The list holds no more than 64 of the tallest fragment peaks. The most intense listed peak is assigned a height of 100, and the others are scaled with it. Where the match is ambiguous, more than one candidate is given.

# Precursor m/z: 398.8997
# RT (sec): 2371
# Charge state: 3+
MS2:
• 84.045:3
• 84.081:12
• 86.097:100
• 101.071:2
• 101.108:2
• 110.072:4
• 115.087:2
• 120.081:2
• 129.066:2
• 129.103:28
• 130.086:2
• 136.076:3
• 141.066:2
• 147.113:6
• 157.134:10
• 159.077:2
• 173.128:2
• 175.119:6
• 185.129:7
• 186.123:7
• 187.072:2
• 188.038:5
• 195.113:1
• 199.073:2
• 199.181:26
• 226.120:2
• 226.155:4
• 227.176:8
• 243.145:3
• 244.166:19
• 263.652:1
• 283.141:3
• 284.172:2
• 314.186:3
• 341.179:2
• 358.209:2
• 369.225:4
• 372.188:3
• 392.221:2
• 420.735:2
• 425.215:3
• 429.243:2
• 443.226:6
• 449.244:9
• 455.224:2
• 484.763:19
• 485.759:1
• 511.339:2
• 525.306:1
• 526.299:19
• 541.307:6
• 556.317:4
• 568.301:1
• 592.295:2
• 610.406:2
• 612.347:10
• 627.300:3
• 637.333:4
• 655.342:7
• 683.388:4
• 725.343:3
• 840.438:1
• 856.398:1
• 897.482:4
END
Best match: ILAGGKEPANPK (firm, 99%)
Calculated monoisotopic mass: 1193.6768 Da
Ions assigned:
86.097: imm L/I
129.103: y1-H2O+
199.181: a2+
244.166: y2+
526.299: y5+
484.763: y10++
84.081: imm K-NH3
157.134: int. LA-CO
449.244: y9++
227.176: b2+
186.123: int. GK
655.342: y6+
185.129: int. LA
541.307: y11++
147.113: y1+
226.155: y2-H2O+
897.482: y9+
637.333: y6-H2O+
283.141: int. PAN
243.145: int. GGK
84.045: imm E-H2O
372.188: int. GGKE
314.186: int. AGGK
358.209: y3+
420.735: y8++
129.066: int. AG
130.086: y1-NH3+
101.071: int. AG-CO
392.221: y7++
341.179: y3-NH3+
429.243: y4+
101.108: imm K
263.652: y5++

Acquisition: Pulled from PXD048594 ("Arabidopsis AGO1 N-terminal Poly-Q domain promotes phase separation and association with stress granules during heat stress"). The sample was taken from Arabidopsis thaliana. Sample conditions: material: seedlings, GFP immunoprecipitate. The sample was digested using trypsin. Source instrument: Q Exactive Plus.